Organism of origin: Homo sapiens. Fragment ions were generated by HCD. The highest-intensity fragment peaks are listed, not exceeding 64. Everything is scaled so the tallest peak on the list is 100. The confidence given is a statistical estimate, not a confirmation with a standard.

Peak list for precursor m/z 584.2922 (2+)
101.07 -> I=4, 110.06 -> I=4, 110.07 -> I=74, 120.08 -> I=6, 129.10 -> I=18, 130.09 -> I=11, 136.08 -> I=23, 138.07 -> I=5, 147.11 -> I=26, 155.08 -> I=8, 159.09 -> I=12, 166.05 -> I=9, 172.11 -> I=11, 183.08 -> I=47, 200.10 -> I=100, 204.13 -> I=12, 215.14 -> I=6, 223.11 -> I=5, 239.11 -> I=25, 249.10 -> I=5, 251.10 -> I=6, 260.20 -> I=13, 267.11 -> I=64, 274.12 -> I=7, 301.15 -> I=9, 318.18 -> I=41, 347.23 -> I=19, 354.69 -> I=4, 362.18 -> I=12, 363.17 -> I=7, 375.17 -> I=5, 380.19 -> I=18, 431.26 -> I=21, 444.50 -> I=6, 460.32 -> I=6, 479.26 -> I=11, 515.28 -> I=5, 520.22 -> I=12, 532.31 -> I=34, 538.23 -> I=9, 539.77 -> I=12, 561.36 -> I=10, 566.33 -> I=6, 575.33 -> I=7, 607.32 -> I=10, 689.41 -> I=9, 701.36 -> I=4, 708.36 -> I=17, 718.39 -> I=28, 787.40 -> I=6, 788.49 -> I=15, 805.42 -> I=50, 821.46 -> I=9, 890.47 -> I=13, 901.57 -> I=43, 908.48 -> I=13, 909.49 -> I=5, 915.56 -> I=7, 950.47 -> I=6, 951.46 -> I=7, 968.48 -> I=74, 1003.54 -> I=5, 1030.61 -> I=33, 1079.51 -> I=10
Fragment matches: 147.11: y1 | 204.13: y2 | 318.18: y3 | 431.26: y4 | 532.31: y5 | 718.39: y6 | 805.42: y7 | 968.48: y8 | 200.10: b2 | 363.17: b3 | 129.10: y1-H2O | 130.09: y1-NH3 | 301.15: y3-NH3 | 515.28: y5-NH3 | 701.36: y6-NH3 | 787.40: y7-H2O | 950.47: y8-H2O | 951.46: y8-NH3 | 1079.51: y9-NH3 | 539.77: y9-H2O++ | 183.08: b2-NH3 | 172.11: a2 | 215.14: internal TI | 223.11: internal YS-CO | 251.10: internal YS | 274.12: internal SW | 375.17: internal SWT | 101.07: imm(Q) | 136.08: imm(Y) | 159.09: imm(W)
Peptide: AQYSWTINGK (almost certain)
PTMs: none | Precursor error: -1.9 ppm | Matched intensity: 54% | Bonds covered: 8 of 9 | Precursor neutral mass: 1166.570 Da | Order taken from the database: A1-Q2